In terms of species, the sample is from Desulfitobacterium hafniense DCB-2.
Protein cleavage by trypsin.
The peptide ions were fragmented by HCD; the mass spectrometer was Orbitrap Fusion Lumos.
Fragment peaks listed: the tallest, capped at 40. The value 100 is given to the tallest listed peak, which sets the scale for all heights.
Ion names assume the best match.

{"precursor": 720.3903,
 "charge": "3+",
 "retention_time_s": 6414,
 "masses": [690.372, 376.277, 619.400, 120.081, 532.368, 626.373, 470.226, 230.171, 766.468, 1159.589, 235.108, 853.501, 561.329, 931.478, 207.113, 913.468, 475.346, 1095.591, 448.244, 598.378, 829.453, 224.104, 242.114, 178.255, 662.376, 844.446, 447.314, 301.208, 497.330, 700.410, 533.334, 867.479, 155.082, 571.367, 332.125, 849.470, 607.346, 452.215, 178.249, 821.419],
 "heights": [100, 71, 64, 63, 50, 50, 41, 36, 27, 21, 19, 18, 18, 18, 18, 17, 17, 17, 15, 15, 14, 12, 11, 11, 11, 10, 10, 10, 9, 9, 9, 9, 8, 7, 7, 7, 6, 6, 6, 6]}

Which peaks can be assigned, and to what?
376.28 y1+
475.35 y2+
532.37 y3+
619.40 y4+
766.47 y5+
853.50 y6+
301.21 b1+
448.24 b2+
561.33 b3+
690.37 b4+
844.45 b6+
931.48 b7+
1159.59 b9+
497.33 b3-CH4SO+
626.37 b4-CH4SO+
867.48 b7-CH4SO+
913.47 b7-H2O+
1095.59 b9-CH4SO+
533.33 a3+
662.38 a4+
155.08 PG internal
207.11 FS-CO internal
224.10 PGS-H2O internal
235.11 FS internal
242.11 PGS internal
470.23 PGSLD internal
120.08 immonium F
230.17 intact tag

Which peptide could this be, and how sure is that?
(+229.16)-AM(+15.99)LEPGSLDFSFSGVK(+229.16)
Confidence: almost certain